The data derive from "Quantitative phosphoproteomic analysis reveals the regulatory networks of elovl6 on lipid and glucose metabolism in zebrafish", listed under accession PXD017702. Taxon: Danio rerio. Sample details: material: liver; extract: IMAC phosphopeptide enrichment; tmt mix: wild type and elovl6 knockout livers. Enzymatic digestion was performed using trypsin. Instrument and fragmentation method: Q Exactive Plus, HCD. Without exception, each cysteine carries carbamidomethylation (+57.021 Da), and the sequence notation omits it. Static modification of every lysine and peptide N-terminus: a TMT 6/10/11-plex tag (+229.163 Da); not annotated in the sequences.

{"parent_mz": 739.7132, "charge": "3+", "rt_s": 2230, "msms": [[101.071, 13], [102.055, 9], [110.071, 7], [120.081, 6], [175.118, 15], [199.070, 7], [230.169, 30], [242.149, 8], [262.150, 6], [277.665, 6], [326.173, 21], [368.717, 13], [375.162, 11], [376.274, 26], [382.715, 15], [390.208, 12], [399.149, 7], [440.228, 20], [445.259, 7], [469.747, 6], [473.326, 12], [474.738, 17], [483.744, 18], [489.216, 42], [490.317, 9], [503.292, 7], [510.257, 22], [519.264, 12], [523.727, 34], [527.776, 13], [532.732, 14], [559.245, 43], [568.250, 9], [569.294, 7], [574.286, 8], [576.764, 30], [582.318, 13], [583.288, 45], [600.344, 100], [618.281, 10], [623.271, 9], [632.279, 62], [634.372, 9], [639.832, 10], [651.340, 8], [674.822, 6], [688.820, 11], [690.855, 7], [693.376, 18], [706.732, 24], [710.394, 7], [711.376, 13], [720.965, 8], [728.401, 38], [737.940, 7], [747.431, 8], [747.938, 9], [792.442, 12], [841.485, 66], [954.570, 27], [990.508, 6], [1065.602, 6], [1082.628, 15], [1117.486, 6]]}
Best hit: QSHS(+79.97)LDSAQILQPLGASR, very strong
Mods: phosphorylation on S4
Calculated mass: 2216.1154 Da
Matched intensity: 71%
Protein: Uveal autoantigen with coiled-coil domains and ankyrin repeats protein isoform X1 (uacab, A0ACD6B7Q9)
Species: Danio rerio
Interpreted peaks: [(101.071, "Q immonium"), (110.071, "H immonium"), (175.118, "y1"), (230.169, "intact tag"), (242.149, "internal QI"), (262.150, "y2"), (326.173, "b4-H3PO4(2+)"), (375.162, "b4(2+)"), (382.715, "b5-H3PO4(2+)"), (390.208, "y4"), (440.228, "b6-H3PO4(2+)"), (445.259, "b2"), (483.744, "b7-H3PO4(2+)"), (489.216, "b6(2+)"), (503.292, "y5"), (519.264, "b8-H3PO4(2+)"), (523.727, "b7-H2O(2+)"), (532.732, "b7(2+)"), (559.245, "b8-H2O(2+)"), (568.250, "b8(2+)"), (582.318, "b3"), (583.288, "b9-H3PO4(2+)"), (600.344, "y6"), (623.271, "b9-H2O(2+)"), (632.279, "b9(2+)"), (639.832, "b10-H3PO4(2+)"), (651.340, "b4-H3PO4"), (688.820, "b10(2+)"), (710.394, "y7-H2O"), (711.376, "y7-NH3"), (728.401, "y7"), (841.485, "y8"), (954.570, "y9"), (1065.602, "y10-NH3"), (1082.628, "y10"), (1117.486, "b8-H2O")]